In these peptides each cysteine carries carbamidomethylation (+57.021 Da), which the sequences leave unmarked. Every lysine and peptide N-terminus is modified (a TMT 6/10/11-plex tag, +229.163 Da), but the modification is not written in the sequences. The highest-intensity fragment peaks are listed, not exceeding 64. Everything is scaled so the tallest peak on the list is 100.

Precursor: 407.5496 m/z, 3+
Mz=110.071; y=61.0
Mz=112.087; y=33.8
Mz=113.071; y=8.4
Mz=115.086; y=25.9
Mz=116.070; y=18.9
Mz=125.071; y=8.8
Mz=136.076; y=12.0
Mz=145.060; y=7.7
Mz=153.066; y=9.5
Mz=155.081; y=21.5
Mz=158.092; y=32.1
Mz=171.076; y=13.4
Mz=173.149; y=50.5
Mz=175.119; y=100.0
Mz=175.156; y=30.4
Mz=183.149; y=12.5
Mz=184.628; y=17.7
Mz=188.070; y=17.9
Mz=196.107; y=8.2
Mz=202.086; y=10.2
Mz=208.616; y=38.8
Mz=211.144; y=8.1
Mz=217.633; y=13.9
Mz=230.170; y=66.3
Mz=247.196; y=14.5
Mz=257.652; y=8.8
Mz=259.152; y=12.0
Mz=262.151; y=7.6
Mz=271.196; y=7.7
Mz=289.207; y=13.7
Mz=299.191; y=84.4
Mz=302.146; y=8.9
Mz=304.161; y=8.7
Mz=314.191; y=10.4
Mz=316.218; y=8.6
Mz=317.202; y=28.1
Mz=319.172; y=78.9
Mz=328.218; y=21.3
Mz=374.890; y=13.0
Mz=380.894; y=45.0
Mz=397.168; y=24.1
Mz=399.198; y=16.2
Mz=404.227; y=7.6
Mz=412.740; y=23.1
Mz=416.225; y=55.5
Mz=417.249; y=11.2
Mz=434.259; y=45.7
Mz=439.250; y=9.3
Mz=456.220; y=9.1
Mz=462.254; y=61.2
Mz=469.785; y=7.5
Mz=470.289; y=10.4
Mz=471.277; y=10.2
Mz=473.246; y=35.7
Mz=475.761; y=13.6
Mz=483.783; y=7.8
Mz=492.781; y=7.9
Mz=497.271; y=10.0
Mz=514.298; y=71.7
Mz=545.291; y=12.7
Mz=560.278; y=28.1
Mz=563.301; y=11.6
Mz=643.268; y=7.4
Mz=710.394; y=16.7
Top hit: S[Phospho]PGRPLER 0.99
Modifications: phosphorylation on S1 | Explained intensity: 28% | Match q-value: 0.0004 | Source protein: Citron Rho-interacting kinase (CIT, O14578) | Position in protein: 1971-1978 | Neutral mass: 1219.627 Da | Residues whose order the peaks leave open: P2-R4
Ion assignments: 112.087 is Imm-R-NH3, 158.092 is y1-NH3, 175.119 is y1, 230.170 is tag ion, 257.652 is y4^2+, 304.161 is y2, 374.890 is parent-H3PO4^3+, 397.168 is b1, 404.227 is y7-NH3^2+, 412.740 is y7^2+, 417.249 is y3, 497.271 is y4-NH3, 514.298 is y4, 710.394 is y6-NH3

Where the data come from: This one is from Homo sapiens. Sample details: strain: KKU-055; material: biliary tract cancer cells; extract: IMAC phosphopeptide enrichment. Protein cleavage by trypsin. Which instrument? Q Exactive.